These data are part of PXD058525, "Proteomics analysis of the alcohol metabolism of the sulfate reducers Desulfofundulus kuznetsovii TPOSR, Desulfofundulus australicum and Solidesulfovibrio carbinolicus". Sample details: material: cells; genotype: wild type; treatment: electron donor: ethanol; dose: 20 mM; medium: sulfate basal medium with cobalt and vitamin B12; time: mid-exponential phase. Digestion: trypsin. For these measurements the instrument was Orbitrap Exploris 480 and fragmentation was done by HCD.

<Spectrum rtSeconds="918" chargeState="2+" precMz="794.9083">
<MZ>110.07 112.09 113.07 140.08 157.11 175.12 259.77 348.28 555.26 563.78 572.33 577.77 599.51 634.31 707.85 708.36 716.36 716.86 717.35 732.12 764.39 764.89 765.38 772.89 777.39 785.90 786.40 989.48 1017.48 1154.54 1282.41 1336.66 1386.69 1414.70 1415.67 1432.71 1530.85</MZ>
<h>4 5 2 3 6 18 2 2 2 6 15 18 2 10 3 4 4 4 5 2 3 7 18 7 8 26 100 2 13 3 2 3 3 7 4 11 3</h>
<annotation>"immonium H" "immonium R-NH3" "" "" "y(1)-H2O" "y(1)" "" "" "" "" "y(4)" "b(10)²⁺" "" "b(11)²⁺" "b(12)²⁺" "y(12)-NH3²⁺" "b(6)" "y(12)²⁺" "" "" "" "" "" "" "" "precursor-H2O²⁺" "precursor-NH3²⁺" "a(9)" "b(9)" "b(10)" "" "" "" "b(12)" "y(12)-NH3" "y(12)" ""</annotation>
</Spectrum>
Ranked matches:
1. RPGNYQATEHLFR	0.99
Formula: C70H105N23O20
Share of listed intensity explained: 77%
Cleavages seen: 6 of 12
Observed mass: 1587.802 Da
Order not shown by the fragments: P2-Q6, A7-E9